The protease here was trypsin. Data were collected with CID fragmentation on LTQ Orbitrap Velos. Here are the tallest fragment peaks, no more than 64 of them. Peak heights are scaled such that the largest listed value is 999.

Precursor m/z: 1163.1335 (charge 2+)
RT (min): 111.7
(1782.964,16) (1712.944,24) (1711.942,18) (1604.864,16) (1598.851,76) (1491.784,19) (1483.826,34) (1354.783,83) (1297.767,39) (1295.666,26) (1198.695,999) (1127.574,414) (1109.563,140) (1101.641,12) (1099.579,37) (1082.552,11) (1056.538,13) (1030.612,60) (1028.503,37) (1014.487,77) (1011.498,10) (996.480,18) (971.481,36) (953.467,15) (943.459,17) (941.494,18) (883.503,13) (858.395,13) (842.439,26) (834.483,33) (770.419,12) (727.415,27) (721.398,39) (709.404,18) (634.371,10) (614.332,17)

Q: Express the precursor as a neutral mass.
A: (m/z − 1.00728) × 2 = 2324.252 Da.

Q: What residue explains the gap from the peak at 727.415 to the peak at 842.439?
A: Gap of 115.024 observed, consistent with residue mass 115.027 for aspartate (D).

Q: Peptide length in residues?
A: 23 residues.

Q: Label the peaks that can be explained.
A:
614.33	b6
634.37	y6
709.40	b7-H2O
721.40	y7
727.42	b7
834.48	y8
842.44	b8
953.47	b9-H2O
971.48	b9
1028.50	b10
1030.61	y10
1099.58	a11
1101.64	y11
1109.56	b11-H2O
1127.57	b11
1198.70	y12
1295.67	b13
1297.77	y13
1354.78	y14
1483.83	y15
1491.78	b15
1598.85	y16
1604.86	b16
1711.94	y17
1712.94	y17 M+1
1782.96	y18

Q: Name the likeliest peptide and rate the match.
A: WTALAAIDEGVPAPVISAALFGR
How sure: very high
Also possible: -